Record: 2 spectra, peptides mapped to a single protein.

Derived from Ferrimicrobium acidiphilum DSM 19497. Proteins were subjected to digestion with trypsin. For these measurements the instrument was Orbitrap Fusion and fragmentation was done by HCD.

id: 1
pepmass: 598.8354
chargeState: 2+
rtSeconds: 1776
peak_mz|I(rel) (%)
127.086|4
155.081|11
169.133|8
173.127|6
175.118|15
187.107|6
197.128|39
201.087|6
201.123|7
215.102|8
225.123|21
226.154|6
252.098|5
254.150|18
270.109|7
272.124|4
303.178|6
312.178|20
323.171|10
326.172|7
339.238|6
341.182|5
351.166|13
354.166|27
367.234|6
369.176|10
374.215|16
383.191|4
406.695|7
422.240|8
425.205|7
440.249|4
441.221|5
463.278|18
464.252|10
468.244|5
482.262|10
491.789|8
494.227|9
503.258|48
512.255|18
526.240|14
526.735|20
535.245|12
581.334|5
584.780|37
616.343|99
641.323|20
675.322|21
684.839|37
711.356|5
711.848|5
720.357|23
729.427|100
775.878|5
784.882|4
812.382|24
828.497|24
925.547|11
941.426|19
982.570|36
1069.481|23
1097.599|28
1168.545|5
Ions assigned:
m/z 729.427: y7
m/z 616.343: y6
m/z 503.258: y5
m/z 197.128: int(PV)
m/z 982.570: y10
m/z 1097.599: y11
m/z 828.497: y8
m/z 254.150: int(GPV)
m/z 463.278: y9^2+
m/z 374.215: y4
m/z 175.118: y1
m/z 351.166: b4-H2O
m/z 155.081: int(GP)
m/z 925.547: y9
m/z 369.176: b4
m/z 215.102: b2
m/z 169.133: int(PV-CO)
m/z 491.789: y10^2+
m/z 270.109: int(DGP)
m/z 367.234: int(GPVL)
m/z 201.087: int(EA)
m/z 187.107: a2
m/z 303.178: y3
m/z 468.244: b5
m/z 581.334: b6
m/z 341.182: a4
m/z 272.124: b3
m/z 440.249: a5
m/z 127.086: int(GP-CO)
Putative peptide: VDGPVLIEAGAR (99%)

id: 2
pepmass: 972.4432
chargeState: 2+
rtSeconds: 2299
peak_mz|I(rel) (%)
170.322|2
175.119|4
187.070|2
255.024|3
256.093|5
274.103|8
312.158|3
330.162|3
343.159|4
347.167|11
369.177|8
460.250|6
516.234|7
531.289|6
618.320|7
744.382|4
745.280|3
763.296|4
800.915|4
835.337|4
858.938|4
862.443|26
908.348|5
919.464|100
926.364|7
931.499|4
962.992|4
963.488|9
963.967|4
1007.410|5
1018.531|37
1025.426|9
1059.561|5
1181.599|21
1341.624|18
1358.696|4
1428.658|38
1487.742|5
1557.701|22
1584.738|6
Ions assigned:
m/z 919.464: y9
m/z 1428.658: y13
m/z 1018.531: y10
m/z 862.443: y8
m/z 1557.701: y14
m/z 1181.599: y11
m/z 1341.624: y12
m/z 347.167: y3
m/z 1025.426: b9
m/z 369.177: b4-H2O
m/z 274.103: b3
m/z 516.234: b5
m/z 926.364: b8
m/z 618.320: y6
m/z 460.250: y4
m/z 531.289: y5
m/z 256.093: b3-H2O
m/z 1007.410: b9-H2O
m/z 908.348: b8-H2O
m/z 175.119: y1
m/z 763.296: b7
m/z 745.280: b7-H2O
m/z 187.070: b2
Putative peptide: DASLQ[Deamidated]SC[Carbamidomethyl]YVGPFSAIGDR (99%)

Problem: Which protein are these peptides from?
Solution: Glucose-1-phosphate thymidylyltransferase (rmlA, A0A0D8FY68).

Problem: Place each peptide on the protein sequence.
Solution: VDGPVLIEAGAR (253-264), DASLQSCYVGPFSAIGDR (279-296).

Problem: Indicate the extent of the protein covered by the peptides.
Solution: The sequence coverage is 30 of 355 residues, equal to 8%.